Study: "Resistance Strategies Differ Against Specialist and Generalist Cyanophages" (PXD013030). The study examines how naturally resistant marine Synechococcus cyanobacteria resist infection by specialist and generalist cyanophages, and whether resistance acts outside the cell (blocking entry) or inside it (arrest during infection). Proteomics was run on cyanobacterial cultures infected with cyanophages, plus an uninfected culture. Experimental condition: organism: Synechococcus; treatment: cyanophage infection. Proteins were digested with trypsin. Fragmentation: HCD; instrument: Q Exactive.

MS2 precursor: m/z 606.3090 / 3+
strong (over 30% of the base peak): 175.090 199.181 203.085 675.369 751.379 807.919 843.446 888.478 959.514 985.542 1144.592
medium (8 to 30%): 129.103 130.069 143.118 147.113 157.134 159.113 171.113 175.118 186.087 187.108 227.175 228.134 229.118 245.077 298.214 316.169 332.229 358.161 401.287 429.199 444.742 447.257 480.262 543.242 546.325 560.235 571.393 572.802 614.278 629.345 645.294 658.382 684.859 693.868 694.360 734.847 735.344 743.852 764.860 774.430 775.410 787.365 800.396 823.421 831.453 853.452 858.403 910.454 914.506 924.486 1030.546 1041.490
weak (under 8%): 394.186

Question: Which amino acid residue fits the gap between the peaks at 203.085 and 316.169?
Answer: It works out to 113.084, which fits leucine or isoleucine (L/I) (residue mass 113.084).

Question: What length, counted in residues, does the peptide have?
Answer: Residues: 18.

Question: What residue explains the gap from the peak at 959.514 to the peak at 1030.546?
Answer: The distance between the peaks is 71.032, which fits the residue mass of alanine (A), 71.037.

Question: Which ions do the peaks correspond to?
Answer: 147.113 [y1 +K]; 332.229 [y3 +GK]; 447.257 [y4 +D]; 546.325 [y5 +V]; 675.369 [y6 +E]; 774.430 [y7 +V]; 831.453 [y8 +G]; 888.478 [y9 +G]; 444.742 [y9^2]; 959.514 [y10 +A]; 480.262 [y10^2]; 1030.546 [y11 +A]; 1144.592 [y12 +N]; 572.802 [y12^2]; 629.345 [y13^2 +I]; 693.868 [y14^2 +E]; 751.379 [y15^2 +D]; 807.919 [y16^2 +I]; 843.446 [y17^2 +A]; 203.085 [b2 +MA]; 316.169 [b3 +I]; 560.235 [b5 +DE]; 787.365 [b7 +IN]; 858.403 [b8 +A]; 129.103 [y1-H2O]; 684.859 [y14-H2O^2]; 175.090 [a2]; 186.087 [internal NA]; 228.134 [internal IN]; 229.118 [internal ID]; 245.077 [internal DE]; 358.161 [internal IDE]; 429.199 [internal AIDE]

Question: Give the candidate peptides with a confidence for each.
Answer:
1. MAIDEINAAGGVEVDGKK [firm]

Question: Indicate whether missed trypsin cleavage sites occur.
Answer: 1 missed: after K17.

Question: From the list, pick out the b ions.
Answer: b2, b3, b5, b7 and b8.

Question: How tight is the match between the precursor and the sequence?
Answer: Compared with the calculated m/z (606.3085), the error amounts to +0.8 ppm.

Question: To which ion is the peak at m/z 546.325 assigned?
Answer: The ion observed at m/z 546.325 is y5. It represents the last 5 residues (VDGKK), charge 1+.